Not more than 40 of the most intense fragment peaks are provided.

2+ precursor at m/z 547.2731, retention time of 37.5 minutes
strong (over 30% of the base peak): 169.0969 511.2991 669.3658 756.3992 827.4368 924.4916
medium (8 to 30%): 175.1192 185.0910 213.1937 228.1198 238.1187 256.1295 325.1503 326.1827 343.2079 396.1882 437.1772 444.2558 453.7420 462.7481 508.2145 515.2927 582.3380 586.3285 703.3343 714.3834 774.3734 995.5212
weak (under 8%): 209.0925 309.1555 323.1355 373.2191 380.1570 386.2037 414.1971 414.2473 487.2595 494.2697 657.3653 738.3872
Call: (-17.03)-QPGGGGAAAAPTR (99%)
Modified residues: cyclisation to pyroglutamate on the N-terminus | Monoisotopic mass: 1092.5312 Da | Precursor error: +0.4 ppm | Cleavages seen: 9 of 12 | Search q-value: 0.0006 | Protein's organism: Chlamydomonas reinhardtii | Measured neutral mass: 1092.532 Da | Residues the ladder does not order: Q1-P2, P11-T12
Peak assignments:
586.3285: y6
437.1772: b6
175.1192: y1
515.2927: y5
714.3834: y8
444.2558: y4
508.2145: b7
238.1187: a3
380.1570: b5
373.2191: y3
657.3653: y7
323.1355: b4
209.0925: b2
386.2037: y9^2

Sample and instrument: The sample was prepared from Chlamydomonas reinhardtii. Proteins were cut into peptides with trypsin. Spectra were acquired on Q Exactive HF.